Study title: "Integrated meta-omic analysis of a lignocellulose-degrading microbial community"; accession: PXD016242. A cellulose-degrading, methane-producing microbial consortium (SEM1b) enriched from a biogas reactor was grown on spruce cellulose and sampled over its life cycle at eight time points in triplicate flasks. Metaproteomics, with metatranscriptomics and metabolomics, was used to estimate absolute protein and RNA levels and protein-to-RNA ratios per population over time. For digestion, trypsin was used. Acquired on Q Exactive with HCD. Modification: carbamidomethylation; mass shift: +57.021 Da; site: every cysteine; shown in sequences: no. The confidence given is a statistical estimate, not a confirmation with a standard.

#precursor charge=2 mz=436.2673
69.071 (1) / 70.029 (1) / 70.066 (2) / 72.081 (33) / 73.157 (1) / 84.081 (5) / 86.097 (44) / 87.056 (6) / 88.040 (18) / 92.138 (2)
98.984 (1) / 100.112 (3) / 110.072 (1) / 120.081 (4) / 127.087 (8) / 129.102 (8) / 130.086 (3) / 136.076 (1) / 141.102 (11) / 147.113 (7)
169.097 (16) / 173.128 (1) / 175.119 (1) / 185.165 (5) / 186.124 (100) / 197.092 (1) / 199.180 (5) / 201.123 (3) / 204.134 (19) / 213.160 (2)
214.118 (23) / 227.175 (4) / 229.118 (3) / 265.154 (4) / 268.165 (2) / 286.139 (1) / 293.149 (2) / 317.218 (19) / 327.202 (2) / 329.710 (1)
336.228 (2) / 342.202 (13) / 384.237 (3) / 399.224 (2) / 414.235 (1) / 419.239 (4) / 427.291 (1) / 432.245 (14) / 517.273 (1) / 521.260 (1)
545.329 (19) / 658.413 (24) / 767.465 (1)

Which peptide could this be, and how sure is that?
* NVIIDLGK, probability 0.99

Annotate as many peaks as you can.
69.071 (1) ? / 70.029 (1) ? / 70.066 (2) ? / 72.081 (33) immonium V / 73.157 (1) ? / 84.081 (5) immonium K-NH3 / 86.097 (44) immonium L/I / 87.056 (6) a1 / 88.040 (18) immonium D / 92.138 (2) ?
98.984 (1) ? / 100.112 (3) ? / 110.072 (1) ? / 120.081 (4) ? / 127.087 (8) ? / 129.102 (8) y1-H2O / 130.086 (3) y1-NH3 / 136.076 (1) ? / 141.102 (11) ? / 147.113 (7) y1
169.097 (16) ? / 173.128 (1) ? / 175.119 (1) ? / 185.165 (5) internal VI-CO / 186.124 (100) a2 / 197.092 (1) b2-NH3 / 199.180 (5) internal II-CO / 201.123 (3) internal ID-CO / 204.134 (19) y2 / 213.160 (2) internal VI
214.118 (23) b2 / 227.175 (4) internal II / 229.118 (3) internal ID / 265.154 (4) ? / 268.165 (2) ? / 286.139 (1) internal DLG / 293.149 (2) ? / 317.218 (19) y3 / 327.202 (2) b3 / 329.710 (1) y6++
336.228 (2) ? / 342.202 (13) internal IID / 384.237 (3) ? / 399.224 (2) internal IDLG / 414.235 (1) y4-H2O / 419.239 (4) ? / 427.291 (1) ? / 432.245 (14) y4 / 517.273 (1) ? / 521.260 (1) ?
545.329 (19) y5 / 658.413 (24) y6 / 767.465 (1) ?